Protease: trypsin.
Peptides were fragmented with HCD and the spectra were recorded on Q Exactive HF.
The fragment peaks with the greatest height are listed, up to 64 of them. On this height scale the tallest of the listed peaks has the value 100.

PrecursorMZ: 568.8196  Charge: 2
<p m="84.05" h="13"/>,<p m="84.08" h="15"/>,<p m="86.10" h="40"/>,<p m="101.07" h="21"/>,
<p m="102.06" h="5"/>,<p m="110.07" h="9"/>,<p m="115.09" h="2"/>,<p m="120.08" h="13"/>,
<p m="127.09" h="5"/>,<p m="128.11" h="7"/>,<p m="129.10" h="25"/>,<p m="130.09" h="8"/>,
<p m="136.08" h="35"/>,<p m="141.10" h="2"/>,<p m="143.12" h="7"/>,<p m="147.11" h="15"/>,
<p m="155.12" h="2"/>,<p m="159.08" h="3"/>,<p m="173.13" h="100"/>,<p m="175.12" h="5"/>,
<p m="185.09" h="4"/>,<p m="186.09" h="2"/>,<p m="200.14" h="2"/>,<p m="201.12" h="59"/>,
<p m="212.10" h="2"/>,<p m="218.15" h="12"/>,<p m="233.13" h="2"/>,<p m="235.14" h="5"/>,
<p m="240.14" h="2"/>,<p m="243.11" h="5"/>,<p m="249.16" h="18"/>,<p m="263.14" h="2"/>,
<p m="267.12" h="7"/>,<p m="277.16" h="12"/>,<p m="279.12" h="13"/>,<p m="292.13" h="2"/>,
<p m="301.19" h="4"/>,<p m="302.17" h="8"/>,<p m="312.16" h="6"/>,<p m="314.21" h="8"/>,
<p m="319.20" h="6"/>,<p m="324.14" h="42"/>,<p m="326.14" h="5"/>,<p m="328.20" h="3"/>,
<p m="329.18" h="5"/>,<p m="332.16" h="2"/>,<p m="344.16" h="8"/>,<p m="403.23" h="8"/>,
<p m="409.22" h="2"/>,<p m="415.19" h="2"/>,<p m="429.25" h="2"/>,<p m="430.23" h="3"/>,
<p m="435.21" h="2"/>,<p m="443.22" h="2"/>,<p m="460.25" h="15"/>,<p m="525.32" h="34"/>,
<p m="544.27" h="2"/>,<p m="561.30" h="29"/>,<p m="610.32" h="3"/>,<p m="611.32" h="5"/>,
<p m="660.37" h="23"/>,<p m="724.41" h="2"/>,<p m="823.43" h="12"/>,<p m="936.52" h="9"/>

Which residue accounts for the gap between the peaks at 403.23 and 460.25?
Subtraction gives 57.02, which matches the residue mass of glycine (G) (57.02).

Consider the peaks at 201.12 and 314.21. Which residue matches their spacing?
Taking the difference yields 113.09, in agreement with leucine or isoleucine (L/I), residue mass 113.08.

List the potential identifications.
TVLYVTGGQAK (99%)

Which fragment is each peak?
imm(Q-NH3): 84.05
imm(K-NH3): 84.08
imm(L/I): 86.10
imm(Q): 101.07
y1-H2O: 129.10
y1-NH3: 130.09
imm(Y): 136.08
y1: 147.11
internal TG: 159.08
a2: 173.13
internal GQ: 186.09
y2-H2O: 200.14
b2: 201.12
y2: 218.15
internal YV-CO: 235.14
internal GGQ: 243.11
internal LY-CO: 249.16
internal YV: 263.14
internal LY: 277.16
b3: 314.21
y3-H2O: 328.20
y3-NH3: 329.18
internal TGGQ: 344.16
y4: 403.23
y5-NH3: 443.22
y5: 460.25
y6-NH3: 544.27
y6: 561.30
y7: 660.37
y8: 823.43
y9: 936.52